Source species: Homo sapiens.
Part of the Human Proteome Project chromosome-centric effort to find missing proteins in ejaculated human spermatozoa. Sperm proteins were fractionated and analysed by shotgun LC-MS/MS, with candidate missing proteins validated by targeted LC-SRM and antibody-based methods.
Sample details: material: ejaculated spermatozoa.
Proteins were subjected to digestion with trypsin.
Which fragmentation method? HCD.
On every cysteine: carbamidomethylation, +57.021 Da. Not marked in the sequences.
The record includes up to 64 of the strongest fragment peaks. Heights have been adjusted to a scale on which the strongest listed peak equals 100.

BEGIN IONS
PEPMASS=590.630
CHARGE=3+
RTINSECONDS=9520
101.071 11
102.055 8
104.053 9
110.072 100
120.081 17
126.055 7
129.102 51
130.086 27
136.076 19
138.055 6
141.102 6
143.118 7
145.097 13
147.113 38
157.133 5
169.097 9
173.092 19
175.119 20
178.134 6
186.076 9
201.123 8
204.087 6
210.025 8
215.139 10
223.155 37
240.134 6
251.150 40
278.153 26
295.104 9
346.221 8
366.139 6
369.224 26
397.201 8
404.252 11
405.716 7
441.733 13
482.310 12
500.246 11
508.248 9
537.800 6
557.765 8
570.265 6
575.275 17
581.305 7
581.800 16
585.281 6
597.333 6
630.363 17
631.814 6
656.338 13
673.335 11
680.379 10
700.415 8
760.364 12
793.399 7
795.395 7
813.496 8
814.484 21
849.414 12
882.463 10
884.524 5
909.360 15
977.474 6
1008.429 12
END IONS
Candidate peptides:
1. HLLYEHQNNLTEMK (0.90)
Modifications: none | Elemental formula: C77H120N22O24S | Monoisotopic mass: 1768.8567 Da | Explained intensity: 55% | Taxon: Homo sapiens | Stretches of unproven order: H1-L2, L3-E5, T11-E12
Identified fragments: 101.07 -> imm. Q | 102.06 -> imm. E | 104.05 -> imm. M | 110.07 -> imm. H | 129.10 -> y1-H2O+ | 130.09 -> y1-NH3+ | 136.08 -> imm. Y | 147.11 -> y1+ | 215.14 -> int(LT) | 223.16 -> a2+ | 251.15 -> b2+ | 278.15 -> y2+ | 346.22 -> b3-H2O+ | 397.20 -> b6++ | 508.25 -> y4+ | 557.77 -> y9++ | 575.28 -> b9++ | 631.81 -> b10++ | 656.34 -> b5+ | 673.34 -> b11-H2O++ | 760.36 -> y12++ | 793.40 -> b6+ | 849.41 -> y7+ | 977.47 -> y8+